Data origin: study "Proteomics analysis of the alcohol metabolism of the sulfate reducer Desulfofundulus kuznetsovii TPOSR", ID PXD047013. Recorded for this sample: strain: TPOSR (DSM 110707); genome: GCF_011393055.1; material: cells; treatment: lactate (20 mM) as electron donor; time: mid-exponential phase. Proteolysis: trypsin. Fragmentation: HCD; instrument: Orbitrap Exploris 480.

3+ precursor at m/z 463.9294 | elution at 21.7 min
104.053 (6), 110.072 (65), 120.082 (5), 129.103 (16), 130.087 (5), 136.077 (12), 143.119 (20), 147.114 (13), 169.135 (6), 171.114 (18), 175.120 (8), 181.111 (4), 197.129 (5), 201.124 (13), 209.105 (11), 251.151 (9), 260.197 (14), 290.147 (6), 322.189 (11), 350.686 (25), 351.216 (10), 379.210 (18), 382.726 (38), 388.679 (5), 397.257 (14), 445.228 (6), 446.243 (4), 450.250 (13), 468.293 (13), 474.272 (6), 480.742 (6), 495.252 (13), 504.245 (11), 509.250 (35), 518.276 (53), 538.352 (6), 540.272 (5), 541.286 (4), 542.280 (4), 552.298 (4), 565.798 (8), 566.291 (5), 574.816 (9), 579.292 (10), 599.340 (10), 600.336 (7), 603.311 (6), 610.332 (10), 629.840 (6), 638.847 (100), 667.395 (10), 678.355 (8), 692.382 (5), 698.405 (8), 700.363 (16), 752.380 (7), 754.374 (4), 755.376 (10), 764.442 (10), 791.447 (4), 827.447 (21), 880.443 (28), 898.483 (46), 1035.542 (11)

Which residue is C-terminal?
Lysine, written K.

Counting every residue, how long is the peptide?
The peptide has 13 residues.

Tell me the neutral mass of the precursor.
With 1.00728 as the proton mass, (m/z − 1.00728) × 3 = 1388.766 Da.

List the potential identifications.
LGALHAEVMAHIK
P(correct): 99%
Alternatives: none found

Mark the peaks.
638.847 (y12++) | 110.072 (imm H) | 518.276 (y9++) | 898.483 (y8+) | 827.447 (y7+) | 143.119 (a2+) | 171.114 (b2+) | 379.210 (internal GALH) | 129.103 (y1-H2O+) | 397.257 (y3+) | 260.197 (y2+) | 468.293 (y4+) | 147.114 (y1+) | 1035.542 (y9+) | 322.189 (internal ALH) | 209.105 (internal HA) | 599.340 (y5+) | 610.332 (y11++) | 251.151 (internal LH) | 574.816 (y10++) | 698.405 (y6+) | 565.798 (b11++) | 104.053 (imm M) | 629.840 (y12-H2O++) | 130.087 (y1-NH3+) | 692.382 (b7+) | 791.447 (b8+) | 181.111 (internal HA-CO)

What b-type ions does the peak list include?
b2, b7, b8 and b11.

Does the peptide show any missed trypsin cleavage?
Zero missed sites.

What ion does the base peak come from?
At m/z 638.847 the ion is y12++, which denotes the last 12 residues (GALHAEVMAHIK), charge 2+.

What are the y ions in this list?
y1, y2, y3, y4, y5, y6, y7, y8, y9, y10, y11 and y12.